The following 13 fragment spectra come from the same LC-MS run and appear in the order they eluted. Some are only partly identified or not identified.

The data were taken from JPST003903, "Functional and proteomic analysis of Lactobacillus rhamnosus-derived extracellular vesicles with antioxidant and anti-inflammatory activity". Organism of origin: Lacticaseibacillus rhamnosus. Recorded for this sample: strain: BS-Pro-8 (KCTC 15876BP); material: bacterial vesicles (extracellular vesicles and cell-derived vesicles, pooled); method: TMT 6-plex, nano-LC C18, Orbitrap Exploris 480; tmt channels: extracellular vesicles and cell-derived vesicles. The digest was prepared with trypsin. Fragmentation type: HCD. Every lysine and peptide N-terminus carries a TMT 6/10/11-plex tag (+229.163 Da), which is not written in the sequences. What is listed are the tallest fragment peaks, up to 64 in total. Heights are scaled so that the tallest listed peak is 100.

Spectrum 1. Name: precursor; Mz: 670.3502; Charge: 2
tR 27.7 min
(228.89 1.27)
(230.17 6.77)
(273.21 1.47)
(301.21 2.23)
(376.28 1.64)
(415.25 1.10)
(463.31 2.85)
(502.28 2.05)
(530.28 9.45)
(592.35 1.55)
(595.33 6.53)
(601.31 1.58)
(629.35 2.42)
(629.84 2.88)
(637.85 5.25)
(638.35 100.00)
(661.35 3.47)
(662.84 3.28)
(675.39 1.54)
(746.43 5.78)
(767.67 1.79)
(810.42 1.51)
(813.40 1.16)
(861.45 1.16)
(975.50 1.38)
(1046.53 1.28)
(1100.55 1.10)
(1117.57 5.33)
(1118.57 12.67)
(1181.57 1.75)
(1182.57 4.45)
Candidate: ANDAM[Oxidation]ESK, strong
Peak labels: 376.28 y1, 463.31 y2, 592.35 y3, 810.42 y5, 301.21 b1, 415.25 b2, 530.28 b3, 601.31 b4, 675.39 y4-CH4SO, 746.43 y5-CH4SO, 861.45 y6-CH4SO, 975.50 y7-CH4SO, 813.40 b6-CH4SO, 273.21 a1, 502.28 a3, 638.35 precursor-CH4SO++, 661.35 precursor-H2O++, 230.17 intact tag

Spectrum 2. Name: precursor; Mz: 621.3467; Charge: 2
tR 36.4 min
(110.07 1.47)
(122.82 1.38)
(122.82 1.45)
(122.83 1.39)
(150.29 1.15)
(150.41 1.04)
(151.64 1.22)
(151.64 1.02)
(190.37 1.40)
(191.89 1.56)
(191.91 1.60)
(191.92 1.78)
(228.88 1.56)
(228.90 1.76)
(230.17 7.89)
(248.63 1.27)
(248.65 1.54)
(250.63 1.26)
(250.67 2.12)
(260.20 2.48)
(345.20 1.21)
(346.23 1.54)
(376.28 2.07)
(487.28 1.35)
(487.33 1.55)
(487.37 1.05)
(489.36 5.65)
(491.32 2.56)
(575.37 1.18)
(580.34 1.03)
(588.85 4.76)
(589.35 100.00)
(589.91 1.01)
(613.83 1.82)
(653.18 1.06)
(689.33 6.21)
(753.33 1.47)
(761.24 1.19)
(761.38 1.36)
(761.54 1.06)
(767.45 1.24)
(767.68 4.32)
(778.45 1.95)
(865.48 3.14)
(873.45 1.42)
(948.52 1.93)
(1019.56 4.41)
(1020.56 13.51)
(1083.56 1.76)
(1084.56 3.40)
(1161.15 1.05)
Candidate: M[Oxidation]SSSDLK, strong
Peak labels: 376.28 y1, 489.36 y2, 778.45 y5, 865.48 y6, 753.33 b5, 689.33 b5-CH4SO, 589.35 precursor-CH4SO++, 230.17 intact tag

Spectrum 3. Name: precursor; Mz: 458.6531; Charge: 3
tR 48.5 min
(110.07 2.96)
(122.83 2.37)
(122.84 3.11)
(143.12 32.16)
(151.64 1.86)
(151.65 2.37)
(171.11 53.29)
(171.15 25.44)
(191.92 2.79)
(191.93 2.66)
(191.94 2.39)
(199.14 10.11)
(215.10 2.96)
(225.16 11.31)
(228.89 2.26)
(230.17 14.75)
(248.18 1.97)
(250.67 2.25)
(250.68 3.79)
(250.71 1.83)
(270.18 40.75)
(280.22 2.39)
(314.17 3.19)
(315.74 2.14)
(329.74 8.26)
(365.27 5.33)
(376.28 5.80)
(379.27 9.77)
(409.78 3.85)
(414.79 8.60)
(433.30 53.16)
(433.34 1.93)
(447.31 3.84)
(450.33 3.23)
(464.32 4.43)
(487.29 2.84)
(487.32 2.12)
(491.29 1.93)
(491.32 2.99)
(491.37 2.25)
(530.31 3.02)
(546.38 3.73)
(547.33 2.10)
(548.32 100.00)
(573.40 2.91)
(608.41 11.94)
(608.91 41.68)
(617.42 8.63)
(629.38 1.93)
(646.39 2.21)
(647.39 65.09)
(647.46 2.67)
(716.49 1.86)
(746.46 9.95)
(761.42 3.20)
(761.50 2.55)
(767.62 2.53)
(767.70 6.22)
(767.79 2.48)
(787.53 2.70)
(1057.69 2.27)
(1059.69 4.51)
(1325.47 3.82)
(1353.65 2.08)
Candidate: KAVAVAK, strong
Peak labels: 376.28 y1, 447.31 y2, 546.38 y3, 617.42 y4, 716.49 y5, 787.53 y6, 329.74 b2++, 379.27 b3++, 414.79 b4++, 464.32 b5++, 491.32 b6-NH3++, 230.17 intact tag

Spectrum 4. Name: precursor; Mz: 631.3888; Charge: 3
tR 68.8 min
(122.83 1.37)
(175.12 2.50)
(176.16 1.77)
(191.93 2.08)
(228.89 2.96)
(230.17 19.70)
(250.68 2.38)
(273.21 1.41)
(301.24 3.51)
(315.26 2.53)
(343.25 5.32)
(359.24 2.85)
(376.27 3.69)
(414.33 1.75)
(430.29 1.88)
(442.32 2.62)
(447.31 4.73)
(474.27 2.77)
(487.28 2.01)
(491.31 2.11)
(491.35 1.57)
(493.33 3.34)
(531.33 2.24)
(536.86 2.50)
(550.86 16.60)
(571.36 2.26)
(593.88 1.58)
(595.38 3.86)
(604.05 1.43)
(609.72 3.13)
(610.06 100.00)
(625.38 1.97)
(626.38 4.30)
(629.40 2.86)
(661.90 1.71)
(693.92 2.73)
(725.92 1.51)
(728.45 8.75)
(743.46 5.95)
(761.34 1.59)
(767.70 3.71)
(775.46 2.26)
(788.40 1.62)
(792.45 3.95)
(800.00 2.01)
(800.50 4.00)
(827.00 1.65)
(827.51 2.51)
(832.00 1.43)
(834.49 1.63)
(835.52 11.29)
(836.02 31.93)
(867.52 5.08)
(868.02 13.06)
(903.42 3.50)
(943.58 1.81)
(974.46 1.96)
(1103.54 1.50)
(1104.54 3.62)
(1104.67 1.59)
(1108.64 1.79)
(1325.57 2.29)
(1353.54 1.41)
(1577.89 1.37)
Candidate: LVEATKPM[Oxidation]TAK, very strong
Peak labels: 376.27 y1, 447.31 y2, 792.45 y5, 725.92 y9++, 775.46 y10++, 343.25 b1, 442.32 b2, 571.36 b3, 743.46 b5, 550.86 b6++, 430.29 y2-NH3, 531.33 y3-NH3, 728.45 y5-CH4SO, 693.92 y9-CH4SO++, 315.26 a1, 414.33 a2, 610.06 precursor-CH4SO+++, 625.38 precursor-H2O+++, 230.17 intact tag

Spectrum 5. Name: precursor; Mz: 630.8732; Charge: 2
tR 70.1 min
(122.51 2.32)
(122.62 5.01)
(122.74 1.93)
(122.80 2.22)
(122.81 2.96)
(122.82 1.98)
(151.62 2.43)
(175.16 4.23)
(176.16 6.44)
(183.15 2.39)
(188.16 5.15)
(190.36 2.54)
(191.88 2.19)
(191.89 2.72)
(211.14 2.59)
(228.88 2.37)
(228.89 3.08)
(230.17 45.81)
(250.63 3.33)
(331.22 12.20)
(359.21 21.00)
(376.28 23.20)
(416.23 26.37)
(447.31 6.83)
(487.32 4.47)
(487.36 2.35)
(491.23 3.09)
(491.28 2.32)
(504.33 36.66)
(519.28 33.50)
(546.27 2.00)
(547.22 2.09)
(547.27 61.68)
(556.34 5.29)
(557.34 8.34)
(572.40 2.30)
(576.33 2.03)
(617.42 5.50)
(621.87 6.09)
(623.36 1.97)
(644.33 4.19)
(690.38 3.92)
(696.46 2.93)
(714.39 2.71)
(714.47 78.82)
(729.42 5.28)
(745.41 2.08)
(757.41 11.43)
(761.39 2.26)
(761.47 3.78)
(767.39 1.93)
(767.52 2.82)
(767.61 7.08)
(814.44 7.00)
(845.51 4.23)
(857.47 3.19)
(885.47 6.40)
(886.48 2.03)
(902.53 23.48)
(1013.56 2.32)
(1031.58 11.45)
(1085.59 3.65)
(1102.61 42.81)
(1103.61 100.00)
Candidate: EGMPIGAK, very strong
Peak labels: 376.28 y1, 447.31 y2, 504.33 y3, 617.42 y4, 714.47 y5, 845.51 y6, 902.53 y7, 359.21 b1, 416.23 b2, 547.27 b3, 644.33 b4, 757.41 b5, 814.44 b6, 885.47 b7, 331.22 a1, 519.28 a3, 729.42 a5, 857.47 a7, 621.87 precursor-H2O++, 183.15 int PI-CO, 211.14 int PI, 230.17 intact tag

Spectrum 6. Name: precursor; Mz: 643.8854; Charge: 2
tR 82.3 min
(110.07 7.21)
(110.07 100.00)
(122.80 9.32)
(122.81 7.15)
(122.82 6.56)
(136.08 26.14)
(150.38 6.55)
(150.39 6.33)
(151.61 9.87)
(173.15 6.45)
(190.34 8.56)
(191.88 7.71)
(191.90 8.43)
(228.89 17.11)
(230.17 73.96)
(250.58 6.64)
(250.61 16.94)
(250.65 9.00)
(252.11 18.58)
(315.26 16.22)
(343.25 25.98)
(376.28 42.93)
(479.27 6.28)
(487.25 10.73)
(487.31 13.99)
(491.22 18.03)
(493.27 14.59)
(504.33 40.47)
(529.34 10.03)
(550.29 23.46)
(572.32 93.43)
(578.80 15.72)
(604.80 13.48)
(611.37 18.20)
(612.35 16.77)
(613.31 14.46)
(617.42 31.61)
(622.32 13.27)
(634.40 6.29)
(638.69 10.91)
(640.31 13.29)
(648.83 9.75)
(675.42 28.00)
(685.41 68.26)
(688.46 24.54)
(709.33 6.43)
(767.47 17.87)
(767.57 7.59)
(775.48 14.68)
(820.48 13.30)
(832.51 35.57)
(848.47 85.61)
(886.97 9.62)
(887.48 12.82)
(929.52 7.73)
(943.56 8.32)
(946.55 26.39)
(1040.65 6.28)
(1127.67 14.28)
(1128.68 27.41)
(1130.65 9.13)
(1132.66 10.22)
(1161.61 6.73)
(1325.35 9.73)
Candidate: NLDPELK, moderate
Peak labels: 376.28 y1, 943.56 y6, 572.32 b3, 230.17 intact tag
Likely interfering peptide: INDIYHNGSALQK (3+), giving 504.33 y2, 617.42 y3, 685.41 b4, 688.46 y4, 775.48 y5, 832.51 y6, 848.47 b5, 946.55 y7

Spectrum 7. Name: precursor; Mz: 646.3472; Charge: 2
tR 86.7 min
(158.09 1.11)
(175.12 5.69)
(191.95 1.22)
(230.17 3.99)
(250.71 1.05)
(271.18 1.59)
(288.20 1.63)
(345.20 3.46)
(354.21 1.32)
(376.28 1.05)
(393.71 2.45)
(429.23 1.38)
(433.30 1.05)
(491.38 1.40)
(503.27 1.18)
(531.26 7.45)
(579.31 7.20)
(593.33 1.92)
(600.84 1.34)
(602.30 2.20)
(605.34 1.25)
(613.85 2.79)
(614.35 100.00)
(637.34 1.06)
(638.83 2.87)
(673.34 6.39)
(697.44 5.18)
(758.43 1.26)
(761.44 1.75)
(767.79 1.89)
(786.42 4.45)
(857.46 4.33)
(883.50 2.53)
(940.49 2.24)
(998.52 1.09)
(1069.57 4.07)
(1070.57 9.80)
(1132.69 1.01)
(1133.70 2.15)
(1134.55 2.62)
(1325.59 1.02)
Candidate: DADAALAM[Oxidation]LR, very strong
Peak labels: 175.12 y1, 288.20 y2, 345.20 b1, 531.26 b3, 602.30 b4, 673.34 b5, 786.42 b6, 857.46 b7, 158.09 y1-NH3, 271.18 y2-NH3, 697.44 y7-CH4SO, 883.50 y9-CH4SO, 940.49 b8-CH4SO, 503.27 a3, 758.43 a6, 614.35 precursor-CH4SO++, 637.34 precursor-H2O++, 230.17 intact tag

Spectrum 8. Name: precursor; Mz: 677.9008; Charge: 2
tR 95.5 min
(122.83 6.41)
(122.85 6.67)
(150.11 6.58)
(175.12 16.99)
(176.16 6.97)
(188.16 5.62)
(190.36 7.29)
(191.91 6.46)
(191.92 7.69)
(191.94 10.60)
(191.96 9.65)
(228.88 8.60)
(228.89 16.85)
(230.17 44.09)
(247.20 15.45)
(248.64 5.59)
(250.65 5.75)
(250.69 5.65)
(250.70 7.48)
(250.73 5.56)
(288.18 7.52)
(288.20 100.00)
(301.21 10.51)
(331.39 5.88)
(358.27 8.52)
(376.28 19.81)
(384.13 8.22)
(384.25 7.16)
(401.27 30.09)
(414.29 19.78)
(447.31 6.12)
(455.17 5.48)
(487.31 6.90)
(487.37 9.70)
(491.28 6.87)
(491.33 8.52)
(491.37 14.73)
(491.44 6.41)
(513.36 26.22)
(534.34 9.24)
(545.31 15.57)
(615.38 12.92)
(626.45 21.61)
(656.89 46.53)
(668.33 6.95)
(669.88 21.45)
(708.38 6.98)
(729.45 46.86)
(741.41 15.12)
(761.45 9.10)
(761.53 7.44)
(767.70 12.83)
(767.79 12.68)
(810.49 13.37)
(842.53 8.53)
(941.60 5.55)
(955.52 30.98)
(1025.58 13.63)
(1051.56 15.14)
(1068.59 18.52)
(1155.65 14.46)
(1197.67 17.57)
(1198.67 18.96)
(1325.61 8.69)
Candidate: SLDYLSAK, strong
Peak labels: 376.28 y1, 447.31 y2, 534.34 y3, 810.49 y5, 545.31 b3, 708.38 b4, 358.27 y1-H2O, 230.17 intact tag

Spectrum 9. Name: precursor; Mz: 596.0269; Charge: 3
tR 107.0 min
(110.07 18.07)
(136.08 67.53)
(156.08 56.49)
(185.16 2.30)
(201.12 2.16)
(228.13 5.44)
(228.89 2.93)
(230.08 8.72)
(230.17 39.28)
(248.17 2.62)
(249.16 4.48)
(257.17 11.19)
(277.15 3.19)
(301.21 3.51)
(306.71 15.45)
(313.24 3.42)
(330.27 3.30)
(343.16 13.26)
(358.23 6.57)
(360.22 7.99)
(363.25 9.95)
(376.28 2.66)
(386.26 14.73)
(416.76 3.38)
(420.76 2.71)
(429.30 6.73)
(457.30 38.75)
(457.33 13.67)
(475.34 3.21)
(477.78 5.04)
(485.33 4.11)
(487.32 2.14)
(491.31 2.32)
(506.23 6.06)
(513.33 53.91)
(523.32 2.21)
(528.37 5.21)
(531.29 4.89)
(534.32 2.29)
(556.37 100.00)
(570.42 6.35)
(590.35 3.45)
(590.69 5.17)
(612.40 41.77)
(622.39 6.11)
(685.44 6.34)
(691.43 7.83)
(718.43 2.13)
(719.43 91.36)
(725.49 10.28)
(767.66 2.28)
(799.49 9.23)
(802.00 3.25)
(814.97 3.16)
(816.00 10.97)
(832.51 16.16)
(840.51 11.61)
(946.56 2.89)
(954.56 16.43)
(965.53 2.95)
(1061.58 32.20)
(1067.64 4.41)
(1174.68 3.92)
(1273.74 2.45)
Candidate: AGVVYINDIVKH, very strong
Peak labels: 156.08 y1, 513.33 y2, 257.17 y2++, 612.40 y3, 306.71 y3++, 725.49 y4, 363.25 y4++, 840.51 y5, 420.76 y5++, 954.56 y6, 477.78 y6++, 1067.64 y7, 534.32 y7++, 301.21 b1, 358.23 b2, 457.30 b3, 556.37 b4, 719.43 b5, 832.51 b6, 946.56 b7, 1061.58 b8, 1174.68 b9, 1273.74 b10, 816.00 b11++, 429.30 a3, 528.37 a4, 691.43 a5, 590.35 precursor-NH3+++, 228.13 int IN, 230.08 int ND, 249.16 int YI-CO, 277.15 int YI, 343.16 int IND, 457.33 int VK, 506.23 int YIND, 570.42 int IVK, 685.44 int DIVK, 110.07 imm. H, 136.08 imm. Y, 230.17 intact tag, 590.69 precursor-NH3+++ iso1

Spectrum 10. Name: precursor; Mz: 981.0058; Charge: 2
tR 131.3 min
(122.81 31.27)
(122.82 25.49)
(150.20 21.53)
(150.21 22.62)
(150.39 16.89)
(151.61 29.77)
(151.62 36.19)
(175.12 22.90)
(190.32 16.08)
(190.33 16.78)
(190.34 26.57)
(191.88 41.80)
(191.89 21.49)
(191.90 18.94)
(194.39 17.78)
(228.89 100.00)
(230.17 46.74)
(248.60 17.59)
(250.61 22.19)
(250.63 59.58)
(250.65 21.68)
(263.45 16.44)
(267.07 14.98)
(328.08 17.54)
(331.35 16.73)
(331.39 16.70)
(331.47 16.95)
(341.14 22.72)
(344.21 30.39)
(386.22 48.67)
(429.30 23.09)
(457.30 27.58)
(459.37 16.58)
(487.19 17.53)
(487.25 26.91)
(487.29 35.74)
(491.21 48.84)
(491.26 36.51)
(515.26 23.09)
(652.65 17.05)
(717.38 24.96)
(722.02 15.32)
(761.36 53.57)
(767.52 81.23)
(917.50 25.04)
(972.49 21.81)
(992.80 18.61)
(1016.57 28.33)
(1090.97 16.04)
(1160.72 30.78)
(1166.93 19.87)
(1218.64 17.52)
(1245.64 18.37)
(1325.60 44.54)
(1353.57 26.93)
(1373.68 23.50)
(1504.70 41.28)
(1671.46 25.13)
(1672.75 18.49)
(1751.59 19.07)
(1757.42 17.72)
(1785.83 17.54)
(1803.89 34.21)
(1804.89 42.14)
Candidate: NLMETVVW[Oxidation]VEEPNR, very strong
Peak labels: 175.12 y1, 386.22 y3, 515.26 y4, 1373.68 y11, 1504.70 y12, 344.21 b1, 457.30 b2, 717.38 b4, 917.50 b6, 1016.57 b7, 1218.64 b8, 429.30 a2, 972.49 precursor-NH3++, 230.17 intact tag

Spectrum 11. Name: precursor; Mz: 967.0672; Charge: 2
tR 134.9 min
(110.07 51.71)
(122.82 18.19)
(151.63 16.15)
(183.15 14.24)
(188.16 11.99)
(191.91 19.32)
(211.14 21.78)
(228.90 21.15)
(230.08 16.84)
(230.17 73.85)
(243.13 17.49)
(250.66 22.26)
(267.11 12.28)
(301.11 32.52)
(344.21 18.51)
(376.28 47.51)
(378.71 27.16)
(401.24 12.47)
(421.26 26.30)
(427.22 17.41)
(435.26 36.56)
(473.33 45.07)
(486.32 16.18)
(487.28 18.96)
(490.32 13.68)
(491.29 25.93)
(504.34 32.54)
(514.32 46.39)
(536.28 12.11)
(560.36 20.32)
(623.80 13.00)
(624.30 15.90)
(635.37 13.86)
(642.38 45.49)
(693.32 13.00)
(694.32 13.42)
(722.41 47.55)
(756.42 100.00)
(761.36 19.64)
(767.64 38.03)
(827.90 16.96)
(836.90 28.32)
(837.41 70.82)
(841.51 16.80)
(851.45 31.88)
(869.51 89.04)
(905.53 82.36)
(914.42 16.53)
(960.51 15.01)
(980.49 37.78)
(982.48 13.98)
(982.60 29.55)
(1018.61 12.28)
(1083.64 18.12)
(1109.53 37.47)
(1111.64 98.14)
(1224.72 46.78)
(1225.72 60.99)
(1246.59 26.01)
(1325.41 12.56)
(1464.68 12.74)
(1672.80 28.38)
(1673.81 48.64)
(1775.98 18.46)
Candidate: ISEVSLGTWQLGGK, weak
Peak labels: 376.28 y1, 490.32 y3, 230.17 intact tag

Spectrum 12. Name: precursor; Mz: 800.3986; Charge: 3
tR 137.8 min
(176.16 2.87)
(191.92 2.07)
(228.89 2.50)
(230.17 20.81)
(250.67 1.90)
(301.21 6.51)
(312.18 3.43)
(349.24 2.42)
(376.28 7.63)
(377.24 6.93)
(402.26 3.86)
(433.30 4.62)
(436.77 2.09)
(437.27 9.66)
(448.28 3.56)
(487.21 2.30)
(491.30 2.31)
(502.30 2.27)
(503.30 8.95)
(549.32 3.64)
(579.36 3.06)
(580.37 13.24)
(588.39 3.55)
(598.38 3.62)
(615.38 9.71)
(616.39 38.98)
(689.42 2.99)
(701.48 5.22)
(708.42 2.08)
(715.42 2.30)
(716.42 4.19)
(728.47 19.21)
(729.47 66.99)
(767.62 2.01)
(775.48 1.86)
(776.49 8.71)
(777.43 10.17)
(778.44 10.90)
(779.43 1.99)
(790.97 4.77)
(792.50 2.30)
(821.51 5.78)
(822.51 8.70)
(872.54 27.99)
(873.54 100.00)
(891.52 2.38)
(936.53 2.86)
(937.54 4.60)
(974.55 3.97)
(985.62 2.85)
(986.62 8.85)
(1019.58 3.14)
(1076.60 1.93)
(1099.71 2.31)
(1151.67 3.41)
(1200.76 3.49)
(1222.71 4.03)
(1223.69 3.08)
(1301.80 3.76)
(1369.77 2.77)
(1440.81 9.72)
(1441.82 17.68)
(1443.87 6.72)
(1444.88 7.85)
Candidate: VFNVLGDPIDDGEAFGPDHR, weak
Peak labels: 312.18 y2, 689.42 b4, 974.55 b7, 230.17 intact tag
Likely interfering peptide: FATLDLQGFK (2+), giving 376.28 y1, 448.28 b2, 549.32 b3, 580.37 y3, 708.42 y4, 777.43 b5, 821.51 y5, 936.53 y6

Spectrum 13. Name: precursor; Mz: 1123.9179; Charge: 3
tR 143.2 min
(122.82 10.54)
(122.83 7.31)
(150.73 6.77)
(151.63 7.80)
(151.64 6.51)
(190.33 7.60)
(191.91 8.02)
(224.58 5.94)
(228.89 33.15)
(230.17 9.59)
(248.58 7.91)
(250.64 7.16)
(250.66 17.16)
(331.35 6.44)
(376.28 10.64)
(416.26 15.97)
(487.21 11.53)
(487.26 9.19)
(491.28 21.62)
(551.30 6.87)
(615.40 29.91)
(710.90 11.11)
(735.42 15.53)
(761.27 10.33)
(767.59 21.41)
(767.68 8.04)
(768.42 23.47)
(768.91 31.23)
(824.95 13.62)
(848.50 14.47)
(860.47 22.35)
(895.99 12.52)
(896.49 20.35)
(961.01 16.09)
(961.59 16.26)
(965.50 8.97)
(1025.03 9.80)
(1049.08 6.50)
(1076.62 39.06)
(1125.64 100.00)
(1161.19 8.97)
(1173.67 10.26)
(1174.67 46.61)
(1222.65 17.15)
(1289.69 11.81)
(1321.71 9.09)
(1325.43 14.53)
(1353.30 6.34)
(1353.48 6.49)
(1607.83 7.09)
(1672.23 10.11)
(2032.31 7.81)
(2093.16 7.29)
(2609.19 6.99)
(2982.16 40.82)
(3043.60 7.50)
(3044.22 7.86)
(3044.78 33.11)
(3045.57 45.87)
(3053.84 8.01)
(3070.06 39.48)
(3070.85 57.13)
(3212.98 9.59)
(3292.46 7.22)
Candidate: KQLEGYQDDLAAEEVGTVTYIGDGIAR, strong
Peak labels: 416.26 y4, 965.50 y9, 1222.65 y12, 1321.71 y13, 710.90 b8++, 768.42 b9++, 824.95 b10++, 860.47 b11++, 895.99 b12++, 1025.03 b14++, 230.17 intact tag, 896.49 b12++ iso1